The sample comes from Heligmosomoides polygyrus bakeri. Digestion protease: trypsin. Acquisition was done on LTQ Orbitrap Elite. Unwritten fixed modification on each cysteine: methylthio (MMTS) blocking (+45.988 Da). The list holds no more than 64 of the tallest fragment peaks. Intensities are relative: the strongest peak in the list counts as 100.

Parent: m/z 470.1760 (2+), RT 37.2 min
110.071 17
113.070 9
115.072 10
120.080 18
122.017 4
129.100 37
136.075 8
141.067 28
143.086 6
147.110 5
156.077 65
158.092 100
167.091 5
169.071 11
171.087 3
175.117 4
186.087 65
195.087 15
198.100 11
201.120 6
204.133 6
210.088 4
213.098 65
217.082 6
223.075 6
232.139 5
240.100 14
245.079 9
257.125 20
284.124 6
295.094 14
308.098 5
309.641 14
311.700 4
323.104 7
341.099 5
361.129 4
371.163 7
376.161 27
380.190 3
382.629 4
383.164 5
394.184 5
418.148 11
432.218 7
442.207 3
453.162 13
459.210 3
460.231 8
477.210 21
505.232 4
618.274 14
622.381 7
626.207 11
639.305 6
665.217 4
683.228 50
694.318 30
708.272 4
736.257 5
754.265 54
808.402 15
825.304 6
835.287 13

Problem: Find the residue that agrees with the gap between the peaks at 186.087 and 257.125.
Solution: Subtraction gives 71.038, which matches the residue mass of alanine (A) (71.037).

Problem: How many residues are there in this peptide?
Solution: A total of 9 residues.

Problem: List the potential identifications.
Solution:
1) NAAGCTYGH	0.99

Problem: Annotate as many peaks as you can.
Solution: H immonium at 110.07 | Y immonium at 136.08 | y1+ at 156.08 | a2+ at 158.09 | b2+ at 186.09 | y2-H2O+ at 195.09 | y2+ at 213.10 | b3-NH3+ at 240.10 | b3+ at 257.13 | y3+ at 376.16 | y4+ at 477.21 | y5+ at 626.21 | y6-H2O+ at 665.22 | y6+ at 683.23 | y7-H2O+ at 736.26 | y7+ at 754.27 | y8+ at 825.30

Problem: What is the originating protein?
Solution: Venom allergen/ancylostoma secreted protein-like 3 isoform 1 (G4XWX0), residues 313 to 321.

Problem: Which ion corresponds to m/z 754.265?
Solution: You are looking at y7+ at m/z 754.265, which corresponds to the last 7 residues (AGCTYGH), charge 1+.

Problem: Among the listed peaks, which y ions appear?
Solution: y1, y2, y3, y4, y5, y6, y7 and y8.